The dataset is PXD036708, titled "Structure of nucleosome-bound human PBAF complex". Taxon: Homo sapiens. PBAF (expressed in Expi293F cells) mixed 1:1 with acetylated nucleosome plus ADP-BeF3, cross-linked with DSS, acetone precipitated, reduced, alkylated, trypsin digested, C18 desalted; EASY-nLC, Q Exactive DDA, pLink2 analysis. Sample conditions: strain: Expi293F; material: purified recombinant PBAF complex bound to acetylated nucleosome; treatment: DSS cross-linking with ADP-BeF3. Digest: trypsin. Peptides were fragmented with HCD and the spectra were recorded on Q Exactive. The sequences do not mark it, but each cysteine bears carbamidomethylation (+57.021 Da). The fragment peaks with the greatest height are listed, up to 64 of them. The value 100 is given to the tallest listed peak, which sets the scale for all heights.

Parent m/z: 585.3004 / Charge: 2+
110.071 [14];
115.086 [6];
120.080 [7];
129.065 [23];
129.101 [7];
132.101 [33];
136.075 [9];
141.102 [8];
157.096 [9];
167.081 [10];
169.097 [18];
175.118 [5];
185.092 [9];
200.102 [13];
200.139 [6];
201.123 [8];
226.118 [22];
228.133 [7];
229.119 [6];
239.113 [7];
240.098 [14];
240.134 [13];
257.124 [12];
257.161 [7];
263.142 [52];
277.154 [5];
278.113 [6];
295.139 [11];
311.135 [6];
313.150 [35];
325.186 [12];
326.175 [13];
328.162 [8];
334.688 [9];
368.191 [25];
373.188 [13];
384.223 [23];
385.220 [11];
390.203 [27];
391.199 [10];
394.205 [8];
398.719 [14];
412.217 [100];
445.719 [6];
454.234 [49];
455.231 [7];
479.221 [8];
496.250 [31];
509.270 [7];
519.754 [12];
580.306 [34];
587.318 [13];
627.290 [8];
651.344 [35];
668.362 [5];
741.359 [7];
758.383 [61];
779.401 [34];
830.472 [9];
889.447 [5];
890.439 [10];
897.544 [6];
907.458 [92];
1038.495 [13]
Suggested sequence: SPQVPAAQQML - 0.98
Molecular formula: C50H84N14O16S; Bond coverage: 9 of 10; Organism: Homo sapiens; Measured neutral mass: 1168.586 Da
Fragment ions:
y1+ 132.10
y2+ 263.14
y3+ 391.20
y7+ 758.38
b2+ 185.09
b3+ 313.15
b4+ 412.22
b5+ 509.27
b6+ 580.31
b7+ 651.34
b8+ 779.40
b9+ 907.46
b10+ 1038.50
y3-H2O+ 373.19
y7-NH3+ 741.36
b2-H2O+ 167.08
b3-H2O+ 295.14
b4-H2O+ 394.21
b9-H2O+ 889.45
b9-NH3+ 890.44
a2+ 157.10
a4+ 384.22
int PA-CO 141.10
int PA 169.10
int AQ 200.10
int QV-CO 200.14
int PQ 226.12
int QV 228.13
int PAA 240.13
int QQ 257.12
int PQV 325.19
int AQQ 328.16
int PAAQ 368.19
int PAAQQ 496.25
int PAAQQM 627.29